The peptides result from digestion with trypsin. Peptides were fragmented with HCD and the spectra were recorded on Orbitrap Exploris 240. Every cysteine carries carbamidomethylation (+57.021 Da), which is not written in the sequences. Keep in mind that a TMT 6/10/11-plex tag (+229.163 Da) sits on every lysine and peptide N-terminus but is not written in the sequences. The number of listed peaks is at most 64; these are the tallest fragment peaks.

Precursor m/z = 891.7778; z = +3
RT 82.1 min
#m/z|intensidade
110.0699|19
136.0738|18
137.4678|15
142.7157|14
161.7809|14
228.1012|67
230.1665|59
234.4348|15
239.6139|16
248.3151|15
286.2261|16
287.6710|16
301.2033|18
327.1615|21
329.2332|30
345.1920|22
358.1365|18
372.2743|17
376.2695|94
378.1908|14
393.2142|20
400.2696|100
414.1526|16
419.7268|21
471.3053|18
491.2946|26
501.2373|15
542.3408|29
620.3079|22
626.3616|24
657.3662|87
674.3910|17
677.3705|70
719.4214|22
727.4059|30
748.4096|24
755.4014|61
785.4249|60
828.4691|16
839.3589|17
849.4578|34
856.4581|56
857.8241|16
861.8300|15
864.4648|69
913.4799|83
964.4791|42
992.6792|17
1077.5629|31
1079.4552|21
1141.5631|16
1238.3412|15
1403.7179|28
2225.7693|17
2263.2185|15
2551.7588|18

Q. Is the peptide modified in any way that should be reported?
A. No.

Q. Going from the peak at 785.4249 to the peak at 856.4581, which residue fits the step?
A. The gap is 71.0332, which matches alanine (A), residue mass 71.0371.

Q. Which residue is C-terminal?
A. K = lysine.

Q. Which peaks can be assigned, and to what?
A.
230.1665,tag ion
301.2033,b1
327.1615,int PTQ
358.1365,int PME
372.2743,a2
376.2695,y1
400.2696,b2
471.3053,b3
491.2946,y2
542.3408,b4
657.3662,b5
677.3705,y3
748.4096,y4
785.4249,b6
828.4691,a7
849.4578,y5
856.4581,b7
913.4799,b8
964.4791,y6
1077.5629,y7
1141.5631,b10
1403.7179,y10

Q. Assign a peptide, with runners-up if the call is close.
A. AVAADQAGPMEPTQLDTAWDK
Probability: 99%

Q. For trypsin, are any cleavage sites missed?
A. No, none.

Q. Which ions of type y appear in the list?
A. y1, y2, y3, y4, y5, y6, y7 and y10.